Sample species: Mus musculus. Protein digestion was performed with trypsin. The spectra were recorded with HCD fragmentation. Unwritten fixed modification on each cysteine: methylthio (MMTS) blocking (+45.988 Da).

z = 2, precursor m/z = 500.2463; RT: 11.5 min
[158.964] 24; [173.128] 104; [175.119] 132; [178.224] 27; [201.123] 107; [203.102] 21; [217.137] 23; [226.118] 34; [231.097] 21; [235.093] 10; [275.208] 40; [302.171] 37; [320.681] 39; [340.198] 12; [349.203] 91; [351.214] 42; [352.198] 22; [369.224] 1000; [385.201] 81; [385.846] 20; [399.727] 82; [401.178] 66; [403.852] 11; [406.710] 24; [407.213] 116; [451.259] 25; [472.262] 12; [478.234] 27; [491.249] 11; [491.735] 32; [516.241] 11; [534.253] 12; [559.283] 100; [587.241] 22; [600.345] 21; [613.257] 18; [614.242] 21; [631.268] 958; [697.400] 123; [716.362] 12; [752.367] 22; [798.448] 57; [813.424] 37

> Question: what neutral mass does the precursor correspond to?
Neutral mass: 998.478 Da; formula: (m/z − 1.00728) × 2.

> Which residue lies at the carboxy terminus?
Arginine, written R.

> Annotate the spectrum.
{"y1": 175.119, "a2": 203.102, "b2": 231.097, "y5²⁺": 320.681, "y3-H2O": 351.214, "y3-NH3": 352.198, "y3": 369.224, "y6²⁺": 385.201, "int(ERD)": 401.178, "parent-NH3²⁺": 491.735, "b4": 516.241, "b5-H2O": 613.257, "b5-NH3": 614.242, "b5": 631.268, "y6-NH3": 752.367}

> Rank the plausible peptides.
TEERDPPR 0.99

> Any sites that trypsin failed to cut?
Cleavage did not occur after R4; the total is 1.